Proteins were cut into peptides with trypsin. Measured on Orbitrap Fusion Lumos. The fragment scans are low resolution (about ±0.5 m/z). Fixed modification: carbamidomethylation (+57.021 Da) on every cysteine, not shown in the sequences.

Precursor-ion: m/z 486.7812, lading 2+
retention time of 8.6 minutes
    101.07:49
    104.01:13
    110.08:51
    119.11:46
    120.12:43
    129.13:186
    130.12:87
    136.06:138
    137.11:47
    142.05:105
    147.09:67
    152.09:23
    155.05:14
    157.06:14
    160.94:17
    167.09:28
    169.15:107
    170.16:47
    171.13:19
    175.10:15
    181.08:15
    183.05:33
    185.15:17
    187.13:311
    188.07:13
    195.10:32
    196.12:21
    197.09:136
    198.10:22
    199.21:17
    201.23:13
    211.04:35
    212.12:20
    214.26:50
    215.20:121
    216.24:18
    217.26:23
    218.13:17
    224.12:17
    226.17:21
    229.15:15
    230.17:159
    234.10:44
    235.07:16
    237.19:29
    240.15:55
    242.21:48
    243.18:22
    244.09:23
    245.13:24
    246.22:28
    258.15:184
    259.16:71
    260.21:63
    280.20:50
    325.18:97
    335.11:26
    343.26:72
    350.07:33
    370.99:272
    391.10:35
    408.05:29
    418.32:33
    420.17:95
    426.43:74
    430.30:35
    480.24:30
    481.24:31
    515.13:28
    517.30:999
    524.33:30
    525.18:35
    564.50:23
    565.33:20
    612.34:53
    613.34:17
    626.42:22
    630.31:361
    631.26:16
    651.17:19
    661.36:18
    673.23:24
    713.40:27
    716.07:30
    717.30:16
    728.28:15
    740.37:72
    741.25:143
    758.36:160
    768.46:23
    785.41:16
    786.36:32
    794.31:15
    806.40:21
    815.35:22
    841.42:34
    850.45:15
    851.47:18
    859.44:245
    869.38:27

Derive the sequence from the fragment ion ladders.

For the precursor at m/z 486.7812 in charge state 2+, the neutral mass is 971.548 Da.

Starting from water plus a proton (19.018), the y series reads from the C-terminus:
y1 147.09: +128.07 = K/Q
y2 260.21: +113.12 = L/I
y3 420.17: +159.96 = C(+57.02)
y4 517.30: +97.13 = P
y5 630.31: +113.01 = L/I
y6 758.36: +128.05 = K/Q
y7 859.44: +101.08 = T
MH+ - last y ion: 113.12 = L/I

Stepping through the b ions from the N-terminus, beginning from a proton (1.007):
b2 215.20: +214.19 = possibly D + V, or L/I + T
b3 343.26: +128.06 = K/Q
b ion 713.40: +370.14 = a gap that this step does not resolve
Gap from the last b ion to MH+ - H2O: 241.14 = possibly K/Q + L/I

So the match is ITQLPCLK, and its mass works out to 971.547 Da. Note that the steps do not separate L from I or K from Q.

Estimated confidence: very high
Annotation:
mz,ion
147.09,y1
260.21,y2
420.17,y3
517.30,y4
630.31,y5
758.36,y6
859.44,y7
215.20,b2
343.26,b3
713.40,b6
129.13,y1-H2O
242.21,y2-H2O
612.34,y5-H2O
841.42,y7-H2O
197.09,b2-H2O
325.18,b3-H2O
187.13,a2
631.26,y5 M+1